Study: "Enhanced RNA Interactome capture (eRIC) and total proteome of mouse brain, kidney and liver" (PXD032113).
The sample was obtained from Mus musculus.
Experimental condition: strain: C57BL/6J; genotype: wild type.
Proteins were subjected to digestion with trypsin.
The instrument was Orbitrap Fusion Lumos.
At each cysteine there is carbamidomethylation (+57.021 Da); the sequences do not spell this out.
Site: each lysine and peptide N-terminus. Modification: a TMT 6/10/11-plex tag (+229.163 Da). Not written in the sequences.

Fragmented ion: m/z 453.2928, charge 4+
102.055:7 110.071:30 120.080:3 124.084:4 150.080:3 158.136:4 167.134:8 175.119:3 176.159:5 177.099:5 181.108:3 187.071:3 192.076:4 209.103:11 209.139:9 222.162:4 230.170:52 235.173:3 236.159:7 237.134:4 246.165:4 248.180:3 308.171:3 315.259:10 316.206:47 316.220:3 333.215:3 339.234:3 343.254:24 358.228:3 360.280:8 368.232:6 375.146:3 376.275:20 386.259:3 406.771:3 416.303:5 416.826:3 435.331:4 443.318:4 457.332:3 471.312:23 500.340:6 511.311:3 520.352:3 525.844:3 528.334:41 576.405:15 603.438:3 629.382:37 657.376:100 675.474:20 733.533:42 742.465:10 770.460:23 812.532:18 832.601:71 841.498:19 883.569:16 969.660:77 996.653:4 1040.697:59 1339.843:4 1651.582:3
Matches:
1. LQGEIAHVKK - secure, 99%
Modified residues: only the fixed ones
Theoretical neutral mass: 1809.1445 Da
Intensity explained: 74%
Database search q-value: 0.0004
Species: Homo sapiens
Measured neutral mass: 1809.142 Da
Order not fixed by the main ion series: none
Fragment matches: {"657.376": "b4", "969.660": "y4", "832.601": "y3", "1040.697": "y5", "230.170": "whole tag", "733.533": "y2", "528.334": "b3", "629.382": "a4", "110.071": "imm. H", "343.254": "b1", "770.460": "b5", "471.312": "b2", "376.275": "y1", "841.498": "b6", "209.103": "int. AH", "315.259": "a1", "742.465": "a5", "209.139": "int. HV-CO", "102.055": "imm. E", "500.340": "a3", "237.134": "int. HV", "443.318": "a2", "1339.843": "y8", "511.311": "b3-NH3", "457.332": "int. VK", "308.171": "int. AHV", "187.071": "int. GE", "181.108": "int. AH-CO"}